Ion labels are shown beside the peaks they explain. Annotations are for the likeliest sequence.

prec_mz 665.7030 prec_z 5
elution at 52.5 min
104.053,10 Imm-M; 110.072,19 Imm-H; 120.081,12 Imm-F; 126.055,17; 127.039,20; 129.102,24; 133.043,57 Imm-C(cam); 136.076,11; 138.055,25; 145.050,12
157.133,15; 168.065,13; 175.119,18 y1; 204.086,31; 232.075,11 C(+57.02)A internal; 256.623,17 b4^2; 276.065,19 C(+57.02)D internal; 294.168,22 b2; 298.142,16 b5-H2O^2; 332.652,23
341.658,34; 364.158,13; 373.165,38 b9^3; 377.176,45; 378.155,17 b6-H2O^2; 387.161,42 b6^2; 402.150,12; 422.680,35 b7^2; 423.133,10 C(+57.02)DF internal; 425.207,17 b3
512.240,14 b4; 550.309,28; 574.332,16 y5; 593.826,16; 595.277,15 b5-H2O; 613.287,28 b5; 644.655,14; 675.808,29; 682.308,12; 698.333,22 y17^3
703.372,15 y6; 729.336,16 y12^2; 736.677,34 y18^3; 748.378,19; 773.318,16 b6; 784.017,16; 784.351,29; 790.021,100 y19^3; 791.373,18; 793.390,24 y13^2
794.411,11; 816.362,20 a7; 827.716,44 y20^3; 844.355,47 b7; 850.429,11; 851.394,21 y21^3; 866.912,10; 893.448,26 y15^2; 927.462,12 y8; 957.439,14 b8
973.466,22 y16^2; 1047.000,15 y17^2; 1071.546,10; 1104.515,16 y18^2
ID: RHMSTC(+57.02)ALC(+57.02)DFC(+57.02)SLKLEQC(+57.02)HSEASLQR (near certain, 99%)
Molecular formula: C134H218N44O45S5
Monoisotopic mass: 3323.4726 Da
Precursor error: +1.8 ppm
Explained intensity: 63%
Source protein: Acrosin-binding protein (ACRBP, Q8NEB7)
Protein's organism: Homo sapiens
Order taken from the database: R1-H2, S13-L14, L16-C19, H20-S21, A23-Q26

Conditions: The sample analysed here came from Homo sapiens. Recorded for this sample: material: ejaculated spermatozoa. enzyme=trypsin. Fragmentation used: HCD.